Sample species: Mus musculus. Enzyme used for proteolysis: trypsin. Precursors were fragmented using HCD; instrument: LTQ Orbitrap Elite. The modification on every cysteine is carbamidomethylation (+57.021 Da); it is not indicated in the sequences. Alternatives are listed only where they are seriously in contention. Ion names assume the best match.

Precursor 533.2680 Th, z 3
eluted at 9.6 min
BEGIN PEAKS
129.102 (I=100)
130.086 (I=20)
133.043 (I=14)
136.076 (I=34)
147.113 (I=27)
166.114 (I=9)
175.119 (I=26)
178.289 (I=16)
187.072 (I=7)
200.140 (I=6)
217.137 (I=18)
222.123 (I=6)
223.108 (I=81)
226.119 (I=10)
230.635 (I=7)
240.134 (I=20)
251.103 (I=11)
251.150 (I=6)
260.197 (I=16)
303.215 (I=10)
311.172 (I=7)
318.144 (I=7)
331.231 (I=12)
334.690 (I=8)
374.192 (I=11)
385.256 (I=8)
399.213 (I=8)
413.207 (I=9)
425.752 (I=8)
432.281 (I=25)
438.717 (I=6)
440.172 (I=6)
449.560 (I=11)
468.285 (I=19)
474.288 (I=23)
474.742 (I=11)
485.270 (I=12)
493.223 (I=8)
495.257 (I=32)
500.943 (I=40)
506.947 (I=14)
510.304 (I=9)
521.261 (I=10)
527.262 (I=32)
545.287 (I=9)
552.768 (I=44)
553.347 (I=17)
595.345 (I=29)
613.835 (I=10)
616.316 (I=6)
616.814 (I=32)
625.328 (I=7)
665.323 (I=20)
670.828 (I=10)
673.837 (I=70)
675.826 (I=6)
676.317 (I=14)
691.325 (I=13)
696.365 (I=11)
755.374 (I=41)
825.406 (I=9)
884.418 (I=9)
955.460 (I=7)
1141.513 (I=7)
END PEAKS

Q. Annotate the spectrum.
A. 129.102 is y1-H2O, 755.374 is y6, 136.076 is Imm-Y, 527.262 is precursor-H2O^3+, 595.345 is y5, 147.113 is y1, 432.281 is y4, 240.134 is b2-H2O, 130.086 is y1-NH3, 260.197 is y2, 133.043 is Imm-C(cam), 331.231 is y3, 696.365 is b7-H2O, 670.828 is y12^2+, 413.207 is b8-H2O^2+, 510.304 is b5-H2O, 884.418 is y7, 825.406 is b8-H2O, 493.223 is b9-H2O^2+, 625.328 is b6-H2O, 1141.513 is y10, 955.460 is y8, 311.172 is b3-H2O

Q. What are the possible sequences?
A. EKAKADAECYTALK
Probability correct: 99%

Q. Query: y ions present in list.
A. y1, y2, y3, y4, y5, y6, y7, y8, y10 and y12.

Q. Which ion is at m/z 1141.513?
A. Ion: y10. m/z: 1141.513. Corresponds to the last 10 residues (ADAECYTALK), charge 1+.

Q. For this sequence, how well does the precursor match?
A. m/z calculated: 533.2679. Resulting error: +0.3 ppm.